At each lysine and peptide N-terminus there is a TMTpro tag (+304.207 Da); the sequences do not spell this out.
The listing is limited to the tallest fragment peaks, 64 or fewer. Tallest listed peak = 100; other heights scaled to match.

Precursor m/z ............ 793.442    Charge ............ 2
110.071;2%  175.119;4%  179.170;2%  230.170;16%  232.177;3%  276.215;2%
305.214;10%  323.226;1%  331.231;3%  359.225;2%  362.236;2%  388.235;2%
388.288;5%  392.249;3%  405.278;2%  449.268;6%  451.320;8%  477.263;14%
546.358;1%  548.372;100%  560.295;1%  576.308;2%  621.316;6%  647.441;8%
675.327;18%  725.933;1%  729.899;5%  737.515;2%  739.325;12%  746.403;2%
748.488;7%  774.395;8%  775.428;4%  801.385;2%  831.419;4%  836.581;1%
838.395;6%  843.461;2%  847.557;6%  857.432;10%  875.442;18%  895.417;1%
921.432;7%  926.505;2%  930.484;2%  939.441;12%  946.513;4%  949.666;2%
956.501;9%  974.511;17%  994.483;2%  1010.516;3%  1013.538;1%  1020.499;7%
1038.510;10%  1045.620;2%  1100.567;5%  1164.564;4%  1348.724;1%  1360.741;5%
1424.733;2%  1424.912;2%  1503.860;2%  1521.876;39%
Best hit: GDM[Oxidation]DVTVPK, almost certain
Elemental formula: C56[13C]14H118N12[15N]4O22S
Matched intensity: 63%
From protein: AHNAK nucleoprotein (Ahnak, E9Q616)
Organism: Mus musculus
Observed mass: 1584.869 Da
Order taken from the database: M3-D4
Fragment matches: 305.214: tag ion | 362.236: b1 | 449.268: a2 | 451.320: y1 | 477.263: b2 | 548.372: y2 | 560.295: b3-CH4SO | 647.441: y3 | 675.327: b4-CH4SO | 739.325: b4 | 748.488: y4 | 774.395: b5-CH4SO | 838.395: b5 | 847.557: y5 | 875.442: b6-CH4SO | 921.432: b6-H2O | 939.441: b6 | 974.511: b7-CH4SO | 1010.516: a7 | 1020.499: b7-H2O | 1038.510: b7 | 1045.620: y7-CH4SO

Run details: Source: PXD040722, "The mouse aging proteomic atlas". Organism: Mus musculus. Conditions of this sample: strain: C57BL/6J; genotype: wild type; mixed in run: ages 6, 15, 24 and 30 months. Cleaved with trypsin. Spectra from Orbitrap Fusion Lumos.